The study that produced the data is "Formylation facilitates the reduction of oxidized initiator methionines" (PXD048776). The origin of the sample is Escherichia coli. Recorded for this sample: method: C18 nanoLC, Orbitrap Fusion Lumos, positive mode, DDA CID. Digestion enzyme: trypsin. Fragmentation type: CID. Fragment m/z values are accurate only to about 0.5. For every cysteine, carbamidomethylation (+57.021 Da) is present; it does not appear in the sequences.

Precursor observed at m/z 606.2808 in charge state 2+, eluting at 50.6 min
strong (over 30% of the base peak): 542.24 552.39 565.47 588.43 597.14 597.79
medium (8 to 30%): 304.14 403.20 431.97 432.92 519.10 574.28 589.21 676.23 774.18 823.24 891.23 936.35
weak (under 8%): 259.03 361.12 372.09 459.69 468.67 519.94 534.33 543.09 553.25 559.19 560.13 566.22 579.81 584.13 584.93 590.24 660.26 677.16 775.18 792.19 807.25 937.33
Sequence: QM(+15.99)LM(+15.99)SWVER - near certain, 99%
Formula: C51H82N14O16S2; Matched intensity: 49%; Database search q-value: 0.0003; Protein match: Methylglyoxal synthase (mgsA, P0A732)
Ion assignments: y2 = 304.14, y3 = 403.20, y4 = 589.21, y5 = 676.23, y6 = 823.24, y7 = 936.35, y7 2+ = 468.67, y8 2+ = 542.24, y7-H2O 2+ = 459.69, b2-NH3 = 259.03, b3-NH3 = 372.09, b4-NH3 = 519.10, b6-NH3 = 792.19, b7-NH3 = 891.23, a3 = 361.12, prec-H2O 2+ = 597.14, b4-NH3 isotope = 519.94, y4 isotope = 590.24, y5 isotope = 677.16, y7 isotope = 937.33